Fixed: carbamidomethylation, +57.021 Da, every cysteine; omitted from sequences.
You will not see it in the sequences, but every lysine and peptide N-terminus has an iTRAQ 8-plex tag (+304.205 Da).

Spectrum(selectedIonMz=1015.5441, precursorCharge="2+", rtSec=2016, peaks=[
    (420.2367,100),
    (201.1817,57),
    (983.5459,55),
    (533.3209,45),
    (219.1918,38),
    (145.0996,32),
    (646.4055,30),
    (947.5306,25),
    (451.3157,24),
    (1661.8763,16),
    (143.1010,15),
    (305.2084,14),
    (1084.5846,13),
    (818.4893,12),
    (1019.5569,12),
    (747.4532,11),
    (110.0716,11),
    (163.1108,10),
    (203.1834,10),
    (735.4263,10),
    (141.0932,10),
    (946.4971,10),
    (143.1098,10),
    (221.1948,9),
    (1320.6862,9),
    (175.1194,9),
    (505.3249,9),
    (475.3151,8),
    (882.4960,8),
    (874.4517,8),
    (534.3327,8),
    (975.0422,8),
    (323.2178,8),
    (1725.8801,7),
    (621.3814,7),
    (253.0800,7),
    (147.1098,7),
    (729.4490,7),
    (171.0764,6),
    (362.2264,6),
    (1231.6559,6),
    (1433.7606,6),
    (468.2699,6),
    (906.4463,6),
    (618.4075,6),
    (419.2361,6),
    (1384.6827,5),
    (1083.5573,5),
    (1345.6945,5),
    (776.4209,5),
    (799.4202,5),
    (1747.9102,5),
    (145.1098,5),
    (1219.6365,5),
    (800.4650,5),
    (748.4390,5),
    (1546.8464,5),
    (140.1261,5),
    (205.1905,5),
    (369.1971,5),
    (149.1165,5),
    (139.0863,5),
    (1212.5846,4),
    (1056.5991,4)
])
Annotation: y(1) +K at 451.32 | y(4) +NSM(+15.99) at 799.42 | y(5) +F at 946.50 | y(6) +H at 1083.56 | y(7) +E at 1212.58 | y(9) +TA at 1384.68 | b(1) +D at 420.24 | b(2) +I at 533.32 | b(3) +I at 646.41 | b(4) +T at 747.45 | b(5) +A at 818.49 | b(6) +E at 947.53 | b(7) +H at 1084.58 | b(8) +F at 1231.66 | b(9) +N at 1345.69 | y(3)-CH4SO at 621.38 | y(4)-CH4SO at 735.43 | y(5)-CH4SO at 882.50 | y(6)-CH4SO at 1019.56 | y(8)-CH4SO at 1219.64 | y(9)-CH4SO at 1320.69 | y(10)-CH4SO at 1433.76 | y(11)-CH4SO at 1546.85 | b(4)-H2O at 729.45 | a(2) at 505.32 | a(3) at 618.41 | a(7) at 1056.60 | prec-CH4SO++ at 983.55 | Imm-H at 110.07 | intact tag at 305.21
Best match: DIITAEHFNSM(+15.99)K
Probability: 99%
Chemical formula: C75[13C]14H144N22[15N]2O27S
Calculated mass: 2029.0764 Da
Error: -1.3 ppm
Matched intensity: 57%
Bond coverage: 10 of 11
Stretches of unproven order: S10-M11

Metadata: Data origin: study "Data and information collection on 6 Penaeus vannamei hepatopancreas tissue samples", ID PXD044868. The sample comes from Penaeus vannamei. Recorded for this sample: material: hepatopancreas; treatment: white spot syndrome virus infection; time: 12 h post infection. Digestion enzyme: trypsin. What were the spectra measured on? Q Exactive HF.